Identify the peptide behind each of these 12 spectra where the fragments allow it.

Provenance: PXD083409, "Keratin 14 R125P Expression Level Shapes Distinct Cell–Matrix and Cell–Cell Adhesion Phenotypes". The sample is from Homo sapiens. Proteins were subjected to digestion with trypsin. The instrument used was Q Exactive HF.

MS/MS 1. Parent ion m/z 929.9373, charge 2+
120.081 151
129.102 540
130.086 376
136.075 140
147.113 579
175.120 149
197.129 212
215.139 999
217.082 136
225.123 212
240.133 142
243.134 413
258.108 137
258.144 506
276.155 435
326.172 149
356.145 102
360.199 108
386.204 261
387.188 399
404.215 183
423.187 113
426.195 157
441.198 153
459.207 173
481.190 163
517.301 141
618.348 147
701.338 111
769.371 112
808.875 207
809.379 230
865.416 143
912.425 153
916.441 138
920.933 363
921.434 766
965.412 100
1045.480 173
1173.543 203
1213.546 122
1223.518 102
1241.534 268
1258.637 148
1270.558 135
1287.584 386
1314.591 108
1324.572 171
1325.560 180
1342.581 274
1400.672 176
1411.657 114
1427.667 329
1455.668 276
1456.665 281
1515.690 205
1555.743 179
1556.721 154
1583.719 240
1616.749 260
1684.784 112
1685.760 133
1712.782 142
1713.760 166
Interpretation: ELTDLNQEFETLQEK with a sodium ion in place of a proton (+21.982 Da); the site is not settled
Confidence: highly likely
Protein's organism: Homo sapiens
Fragment ions:
  147.113 y_1
  276.155 y_2
  404.215 y_3
  517.301 y_4
  618.348 y_5
  1045.480 y_8
  1173.543 y_9
  1287.584 y_10
  1400.672 y_11
  1515.690 y_12
  1616.749 y_13
  808.875 y_13^2
  865.416 y_14^2
  243.134 b_2
  459.207 b_4
  965.412 b_8
  1241.534 b_10
  1342.581 b_11
  1455.668 b_12
  1583.719 b_13
  1712.782 b_14
  129.102 y_1-18
  130.086 y_1-17
  258.144 y_2-18
  386.204 y_3-18
  387.188 y_3-17
  1270.558 y_10-17
  225.123 b_2-18
  326.172 b_3-18
  441.198 b_4-18
  1223.518 b_10-18
  1324.572 b_11-18
  1325.560 b_11-17
  215.139 a_2
  1314.591 a_11
  1427.667 a_12
  920.933 prec-18^2
  921.434 prec-17^2
  217.082 internal-TD
  258.108 internal-QE
  120.081 F immonium
  809.379 y_13^2 iso1
  1456.665 b_12 iso1

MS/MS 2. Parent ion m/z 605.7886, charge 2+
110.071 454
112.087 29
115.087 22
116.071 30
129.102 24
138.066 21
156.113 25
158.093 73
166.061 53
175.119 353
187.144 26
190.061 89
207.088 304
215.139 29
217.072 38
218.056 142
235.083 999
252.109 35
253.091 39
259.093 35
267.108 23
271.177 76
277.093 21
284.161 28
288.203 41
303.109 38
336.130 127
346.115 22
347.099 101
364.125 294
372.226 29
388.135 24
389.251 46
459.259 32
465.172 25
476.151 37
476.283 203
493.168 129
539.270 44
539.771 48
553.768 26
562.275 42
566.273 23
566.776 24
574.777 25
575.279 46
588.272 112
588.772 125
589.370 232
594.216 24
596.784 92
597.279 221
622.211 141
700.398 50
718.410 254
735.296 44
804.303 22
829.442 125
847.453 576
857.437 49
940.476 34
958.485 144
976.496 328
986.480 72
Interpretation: N[Ammonia-loss]HEEEISTLR
Confidence: more likely than not
Fragment ions:
  175.119 y_1
  288.203 y_2
  389.251 y_3
  476.283 y_4
  589.370 y_5
  718.410 y_6
  847.453 y_7
  976.496 y_8
  235.083 b_2
  364.125 b_3
  493.168 b_4
  622.211 b_5
  735.296 b_6
  158.093 y_1-17
  271.177 y_2-17
  372.226 y_3-17
  459.259 y_4-17
  700.398 y_6-18
  829.442 y_7-18
  958.485 y_8-18
  217.072 b_2-18
  218.056 b_2-17
  346.115 b_3-18
  347.099 b_3-17
  207.088 a_2
  336.130 a_3
  465.172 a_4
  594.216 a_5
  596.784 prec-18^2
  597.279 prec-17^2
  187.144 internal-TL-28
  215.139 internal-TL
  259.093 internal-EE
  267.108 internal-HE
  388.135 internal-EEE
  110.071 H immonium
  112.087 R-17 immonium

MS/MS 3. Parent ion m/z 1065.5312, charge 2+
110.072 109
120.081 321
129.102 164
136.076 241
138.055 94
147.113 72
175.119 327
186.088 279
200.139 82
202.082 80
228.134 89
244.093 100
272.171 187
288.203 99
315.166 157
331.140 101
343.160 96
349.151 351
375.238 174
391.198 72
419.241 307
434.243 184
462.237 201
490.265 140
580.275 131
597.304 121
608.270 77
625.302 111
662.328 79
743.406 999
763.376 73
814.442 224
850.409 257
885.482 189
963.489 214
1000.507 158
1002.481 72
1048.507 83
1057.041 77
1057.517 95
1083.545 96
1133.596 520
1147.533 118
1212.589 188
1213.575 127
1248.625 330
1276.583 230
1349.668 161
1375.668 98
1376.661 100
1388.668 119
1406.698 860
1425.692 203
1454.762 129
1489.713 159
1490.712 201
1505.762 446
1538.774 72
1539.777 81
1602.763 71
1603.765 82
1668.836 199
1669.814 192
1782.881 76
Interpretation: FSNLYVGTN[Deamidated]GIISTQDFPR
Confidence: almost certain
Mods: deamidation on N9
Protein's organism: Homo sapiens
Stretches of unproven order: F1-N3, G10-I11, Q15-D16
Fragment ions:
  175.119 y_1
  272.171 y_2
  419.241 y_3
  662.328 y_5
  763.376 y_6
  850.409 y_7
  963.489 y_8
  1133.596 y_10
  1248.625 y_11
  1349.668 y_12
  1406.698 y_13
  1505.762 y_14
  1668.836 y_15
  349.151 b_3
  462.237 b_4
  625.302 b_5
  331.140 b_3-18
  608.270 b_5-17
  434.243 a_4
  597.304 a_5
  200.139 internal-NL-28
  202.082 internal-SN
  228.134 internal-NL
  244.093 internal-QD
  315.166 internal-SNL
  391.198 internal-NLY
  490.265 internal-NLYV
  120.081 F immonium
  136.076 Y immonium

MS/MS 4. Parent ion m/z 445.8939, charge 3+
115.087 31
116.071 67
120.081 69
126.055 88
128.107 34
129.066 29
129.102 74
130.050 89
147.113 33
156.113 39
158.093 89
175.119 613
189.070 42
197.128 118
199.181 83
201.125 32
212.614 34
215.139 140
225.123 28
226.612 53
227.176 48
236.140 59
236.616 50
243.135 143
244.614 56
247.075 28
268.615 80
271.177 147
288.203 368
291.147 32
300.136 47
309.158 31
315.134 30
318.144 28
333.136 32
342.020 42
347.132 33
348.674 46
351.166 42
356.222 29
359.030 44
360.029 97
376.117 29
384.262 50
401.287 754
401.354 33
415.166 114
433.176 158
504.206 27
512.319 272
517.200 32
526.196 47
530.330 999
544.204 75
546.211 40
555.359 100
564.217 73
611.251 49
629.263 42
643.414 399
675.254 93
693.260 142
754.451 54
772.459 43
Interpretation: [Acetyl]-M[Oxidation]KDMELELLR
Confidence: highly likely
Mods: acetylation on the N-terminus and oxidation on M1
Protein's organism: Homo sapiens
Stretches of unproven order: M1-D3
Fragment ions:
  175.119 y_1
  288.203 y_2
  401.287 y_3
  530.330 y_4
  643.414 y_5
  772.459 y_6
  433.176 b_3
  564.217 b_4
  693.260 b_5
  347.132 b_5^2
  158.093 y_1-17
  271.177 y_2-17
  384.262 y_3-17
  512.319 y_4-18
  754.451 y_6-18
  300.136 b_2-18
  415.166 b_3-18
  546.211 b_4-18
  629.263 b_5-64
  675.254 b_5-18
  199.181 internal-LL-28
  215.139 internal-EL-28
  225.123 internal-EL-18
  227.176 internal-LL
  243.135 internal-EL
  247.075 internal-DM
  376.117 internal-DME

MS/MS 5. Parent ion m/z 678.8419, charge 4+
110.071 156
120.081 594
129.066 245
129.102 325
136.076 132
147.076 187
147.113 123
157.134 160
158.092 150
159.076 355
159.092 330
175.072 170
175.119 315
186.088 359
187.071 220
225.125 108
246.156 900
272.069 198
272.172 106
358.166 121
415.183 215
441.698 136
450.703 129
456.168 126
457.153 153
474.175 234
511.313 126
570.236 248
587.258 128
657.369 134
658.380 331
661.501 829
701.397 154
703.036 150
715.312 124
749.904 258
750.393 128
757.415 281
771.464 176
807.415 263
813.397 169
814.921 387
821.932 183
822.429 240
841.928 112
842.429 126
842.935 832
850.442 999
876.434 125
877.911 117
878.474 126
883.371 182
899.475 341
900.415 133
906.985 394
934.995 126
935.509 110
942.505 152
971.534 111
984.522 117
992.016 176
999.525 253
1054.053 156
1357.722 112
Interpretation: QC[Carbamidomethyl]ANLQNAIADAEQRGELALK[Carbamidomethyl]DAR
Confidence: less likely
Fragment ions:
  175.119 y_1
  246.156 y_2
  657.369 y_11^2
  757.415 y_13^2
  814.921 y_14^2
  850.442 y_15^2
  906.985 y_16^2
  942.505 y_17^2
  999.525 y_18^2
  474.175 b_4
  587.258 b_5
  715.312 b_6
  158.092 y_1-17
  841.928 y_15-17^2
  272.069 b_2-17
  456.168 b_4-18
  457.153 b_4-17
  570.236 b_5-17
  883.371 b_8-17
  842.429 y_15-17^2 iso1

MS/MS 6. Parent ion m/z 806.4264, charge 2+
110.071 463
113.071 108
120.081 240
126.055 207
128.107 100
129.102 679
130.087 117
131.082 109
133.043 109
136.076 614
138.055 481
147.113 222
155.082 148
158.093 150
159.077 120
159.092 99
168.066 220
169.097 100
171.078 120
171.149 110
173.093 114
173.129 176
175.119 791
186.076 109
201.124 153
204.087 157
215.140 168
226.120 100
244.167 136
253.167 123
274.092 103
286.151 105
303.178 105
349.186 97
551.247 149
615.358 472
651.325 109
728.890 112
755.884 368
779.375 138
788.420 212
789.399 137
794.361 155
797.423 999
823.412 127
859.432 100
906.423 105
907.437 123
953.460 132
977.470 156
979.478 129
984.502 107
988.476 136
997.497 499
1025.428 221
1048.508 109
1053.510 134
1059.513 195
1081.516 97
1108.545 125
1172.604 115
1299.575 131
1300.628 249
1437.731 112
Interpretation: [Acetyl]-LRQLAEEDLAQQR
Confidence: about even
Fragment ions:
  175.119 y_1
  303.178 y_2
  615.358 y_5
  859.432 y_7
  988.476 y_8
  1059.513 y_9
  1172.604 y_10
  1300.628 y_11
  728.890 y_12^2
  997.497 b_8
  1437.731 b_12
  158.093 y_1-17
  286.151 y_2-17
  979.478 b_8-18
  128.107 a_1
  797.423 prec-18^2

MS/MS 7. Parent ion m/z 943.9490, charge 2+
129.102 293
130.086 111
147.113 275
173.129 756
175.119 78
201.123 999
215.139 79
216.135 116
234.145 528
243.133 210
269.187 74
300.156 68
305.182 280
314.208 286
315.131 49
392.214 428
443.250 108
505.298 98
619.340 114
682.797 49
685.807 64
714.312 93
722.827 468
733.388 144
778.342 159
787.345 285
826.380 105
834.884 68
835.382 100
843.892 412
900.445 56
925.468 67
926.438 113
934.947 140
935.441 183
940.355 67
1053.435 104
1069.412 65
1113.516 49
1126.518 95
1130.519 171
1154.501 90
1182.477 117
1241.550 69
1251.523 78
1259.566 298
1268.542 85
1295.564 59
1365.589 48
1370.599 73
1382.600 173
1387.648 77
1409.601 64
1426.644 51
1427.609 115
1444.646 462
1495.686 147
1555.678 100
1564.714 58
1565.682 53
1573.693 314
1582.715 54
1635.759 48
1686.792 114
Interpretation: SLLEGQED[Dehydrated]HYNNLSASK
Confidence: highly likely
Mods: dehydration on D8
Protein's organism: Homo sapiens
Stretches of unproven order: S1-L2, G5-Q6, D8-Y10
Fragment ions:
  147.113 y_1
  234.145 y_2
  305.182 y_3
  392.214 y_4
  505.298 y_5
  619.340 y_6
  733.388 y_7
  1130.519 y_10
  1259.566 y_11
  1444.646 y_13
  722.827 y_13^2
  1573.693 y_14
  787.345 y_14^2
  843.892 y_15^2
  201.123 b_2
  314.208 b_3
  443.250 b_4
  1382.600 b_12
  1495.686 b_13
  1582.715 b_14
  129.102 y_1-18
  130.086 y_1-17
  216.135 y_2-18
  1241.550 y_11-18
  1370.599 y_12-17
  685.807 y_12-17^2
  1426.644 y_13-18
  1427.609 y_13-17
  714.312 y_13-17^2
  1555.678 y_14-18
  778.342 y_14-18^2
  834.884 y_15-18^2
  835.382 y_15-17^2
  1251.523 b_11-17
  682.797 b_12-18^2
  1564.714 b_14-18
  1565.682 b_14-17
  173.129 a_2
  934.947 prec-18^2
  935.441 prec-17^2
  215.139 internal-LE-28
  243.133 internal-LE
  300.156 internal-LEG
  315.131 internal-EGQ

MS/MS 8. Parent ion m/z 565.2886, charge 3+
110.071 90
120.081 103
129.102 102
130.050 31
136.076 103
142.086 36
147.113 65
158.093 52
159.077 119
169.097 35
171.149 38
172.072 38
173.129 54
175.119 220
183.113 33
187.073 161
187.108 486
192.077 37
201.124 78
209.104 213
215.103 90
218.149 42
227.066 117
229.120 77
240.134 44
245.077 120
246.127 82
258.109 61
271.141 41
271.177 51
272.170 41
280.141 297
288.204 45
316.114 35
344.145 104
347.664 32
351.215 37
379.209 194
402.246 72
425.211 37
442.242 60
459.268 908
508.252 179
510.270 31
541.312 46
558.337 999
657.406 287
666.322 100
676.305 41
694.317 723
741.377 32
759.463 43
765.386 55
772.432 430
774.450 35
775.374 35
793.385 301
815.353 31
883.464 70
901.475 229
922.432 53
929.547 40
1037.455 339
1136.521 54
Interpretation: AHAVEGQ[Deamidated]VEDVVGNLR
Confidence: almost certain
Mods: deamidation on Q7
Protein's organism: Homo sapiens
Stretches of unproven order: A1-H2, G6-Q7
Fragment ions:
  175.119 y_1
  288.204 y_2
  402.246 y_3
  459.268 y_4
  558.337 y_5
  657.406 y_6
  772.432 y_7
  901.475 y_8
  209.104 b_2
  280.141 b_3
  379.209 b_4
  508.252 b_5
  694.317 b_7
  347.664 b_7^2
  793.385 b_8
  922.432 b_9
  1037.455 b_10
  1136.521 b_11
  158.093 y_1-17
  271.177 y_2-17
  442.242 y_4-17
  541.312 y_5-17
  883.464 y_8-18
  676.305 b_7-18
  775.374 b_8-18
  351.215 a_4
  666.322 a_7
  765.386 a_8
  159.077 internal-EG-28
  172.072 internal-GN
  187.073 internal-EG
  187.108 internal-DV-28
  201.124 internal-VE-28
  215.103 internal-DV
  227.066 internal-ED-18
  229.120 internal-VE
  245.077 internal-ED
  271.141 internal-VGN
  316.114 internal-EGQ[Deamidated]
  344.145 internal-VED
  110.071 H immonium

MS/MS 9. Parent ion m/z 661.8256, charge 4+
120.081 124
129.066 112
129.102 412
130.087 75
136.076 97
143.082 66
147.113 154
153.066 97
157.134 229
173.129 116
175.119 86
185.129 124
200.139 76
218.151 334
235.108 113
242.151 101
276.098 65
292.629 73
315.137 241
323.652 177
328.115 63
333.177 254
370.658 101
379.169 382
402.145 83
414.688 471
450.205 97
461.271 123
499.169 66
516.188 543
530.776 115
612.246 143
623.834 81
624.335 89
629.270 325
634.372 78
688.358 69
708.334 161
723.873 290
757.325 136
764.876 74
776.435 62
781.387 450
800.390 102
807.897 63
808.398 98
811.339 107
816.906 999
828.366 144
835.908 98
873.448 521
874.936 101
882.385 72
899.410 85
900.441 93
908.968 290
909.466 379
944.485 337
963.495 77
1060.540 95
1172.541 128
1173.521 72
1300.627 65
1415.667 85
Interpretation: [Acetyl]-QC[Carbamidomethyl]ANLQAAIADAEQRGEMALKDAK
Confidence: highly likely
Mods: acetylation on the N-terminus and carbamidomethylation on C2
Stretches of unproven order: Q1-A3, Q14-E17, M18-L20
Fragment ions:
  147.113 y_1
  218.151 y_2
  333.177 y_3
  461.271 y_4
  776.435 y_7
  623.834 y_11^2
  688.358 y_12^2
  723.873 y_13^2
  781.387 y_14^2
  816.906 y_15^2
  873.448 y_16^2
  908.968 y_17^2
  944.485 y_18^2
  402.145 b_3
  516.188 b_4
  629.270 b_5
  757.325 b_6
  828.366 b_7
  899.410 b_8
  129.102 y_1-18
  130.087 y_1-17
  200.139 y_2-18
  807.897 y_15-18^2
  808.398 y_15-17^2
  612.246 b_5-17
  811.339 b_7-17
  882.385 b_8-17
  143.082 a_1
  157.134 internal-AI-28
  185.129 internal-AI
  242.151 internal-LQ
  624.335 y_11^2 iso1
  909.466 y_17^2 iso1

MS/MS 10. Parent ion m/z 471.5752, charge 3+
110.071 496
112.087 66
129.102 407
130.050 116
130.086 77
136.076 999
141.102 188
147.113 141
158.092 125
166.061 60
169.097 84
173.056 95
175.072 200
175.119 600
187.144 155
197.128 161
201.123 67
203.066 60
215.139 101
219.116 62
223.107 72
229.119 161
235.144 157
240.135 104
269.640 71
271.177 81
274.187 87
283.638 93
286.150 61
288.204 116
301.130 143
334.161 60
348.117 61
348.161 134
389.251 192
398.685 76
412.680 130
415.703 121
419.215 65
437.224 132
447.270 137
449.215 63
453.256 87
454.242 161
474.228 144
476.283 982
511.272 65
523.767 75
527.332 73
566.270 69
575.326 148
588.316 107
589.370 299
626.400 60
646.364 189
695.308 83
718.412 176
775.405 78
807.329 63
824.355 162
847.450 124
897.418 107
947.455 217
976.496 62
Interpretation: KNH[Carbamidomethyl]EEEISTLR
Confidence: about even
Lower-ranked matches: [Carbamidomethyl]-KNHEEEISTLR (less likely); K[Carbamidomethyl]NHEEEISTLR (less likely)
Fragment ions under the best match:
  175.119 y_1
  288.204 y_2
  389.251 y_3
  476.283 y_4
  589.370 y_5
  718.412 y_6
  847.450 y_7
  976.496 y_8
  437.224 b_3
  219.116 b_3^2
  566.270 b_4
  283.638 b_4^2
  695.308 b_5
  348.161 b_5^2
  824.355 b_6
  412.680 b_6^2
  158.092 y_1-17
  271.177 y_2-17
  419.215 b_3-18
  807.329 b_6-17
  187.144 internal-TL-28
  197.128 internal-TL-18
  201.123 internal-IS
  215.139 internal-TL
  110.071 H immonium
  112.087 R-17 immonium

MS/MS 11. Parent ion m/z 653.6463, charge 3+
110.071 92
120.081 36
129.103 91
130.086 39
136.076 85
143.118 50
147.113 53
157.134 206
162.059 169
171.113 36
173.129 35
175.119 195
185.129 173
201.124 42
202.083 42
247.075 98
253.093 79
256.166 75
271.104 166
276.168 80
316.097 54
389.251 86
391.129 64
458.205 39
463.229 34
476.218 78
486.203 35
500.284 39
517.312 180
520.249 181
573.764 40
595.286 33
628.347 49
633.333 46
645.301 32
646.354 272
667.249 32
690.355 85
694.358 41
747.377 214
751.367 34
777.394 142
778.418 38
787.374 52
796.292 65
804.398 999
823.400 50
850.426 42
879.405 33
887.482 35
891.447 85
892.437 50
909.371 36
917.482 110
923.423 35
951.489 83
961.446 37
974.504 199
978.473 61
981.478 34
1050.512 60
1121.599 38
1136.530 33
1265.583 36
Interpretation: LAESH[Carbamidomethyl]VESASNMEQLTR
Confidence: about even
Lower-ranked matches: LAE[Carbamidomethyl]SHVESASNMEQLTR (less likely); [Carbamidomethyl]-LAESHVESASNMEQLTR (less likely)
Fragment ions under the best match:
  175.119 y_1
  276.168 y_2
  389.251 y_3
  517.312 y_4
  646.354 y_5
  777.394 y_6
  891.447 y_7
  978.473 y_8
  1136.530 y_10
  1265.583 y_11
  923.423 y_16^2
  185.129 b_2
  595.286 b_5
  694.358 b_6
  823.400 b_7
  981.478 b_9
  500.284 y_4-17
  628.347 y_5-18
  961.446 y_8-17
  879.405 y_15-17^2
  157.134 a_2
  110.071 H immonium

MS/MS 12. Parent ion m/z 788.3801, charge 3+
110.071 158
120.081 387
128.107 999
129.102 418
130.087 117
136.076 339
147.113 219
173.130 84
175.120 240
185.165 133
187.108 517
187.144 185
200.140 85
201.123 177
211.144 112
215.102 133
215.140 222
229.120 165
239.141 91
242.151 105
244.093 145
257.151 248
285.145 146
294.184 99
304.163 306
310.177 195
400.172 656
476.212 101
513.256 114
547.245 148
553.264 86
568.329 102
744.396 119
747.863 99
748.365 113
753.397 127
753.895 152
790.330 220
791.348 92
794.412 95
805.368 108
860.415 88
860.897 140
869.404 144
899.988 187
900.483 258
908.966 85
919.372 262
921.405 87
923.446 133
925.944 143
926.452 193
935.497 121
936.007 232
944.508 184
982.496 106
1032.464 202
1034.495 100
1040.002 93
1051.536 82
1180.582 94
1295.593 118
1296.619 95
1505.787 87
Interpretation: [Acetyl]-LEDLLQDAQDEKEQLNEYK
Confidence: more likely than not
Fragment ions:
  147.113 y_1
  310.177 y_2
  553.264 y_4
  794.412 y_6
  923.446 y_7
  1051.536 y_8
  1180.582 y_9
  1295.593 y_10
  747.863 y_12^2
  805.368 y_13^2
  869.404 y_14^2
  925.944 y_15^2
  982.496 y_16^2
  1040.002 y_17^2
  285.145 b_2
  400.172 b_3
  513.256 b_4
  129.102 y_1-18
  130.087 y_1-17
  860.897 y_14-17^2
  128.107 a_1
  257.151 a_2
  136.076 Y immonium
  748.365 y_12^2 iso1
  926.452 y_15^2 iso1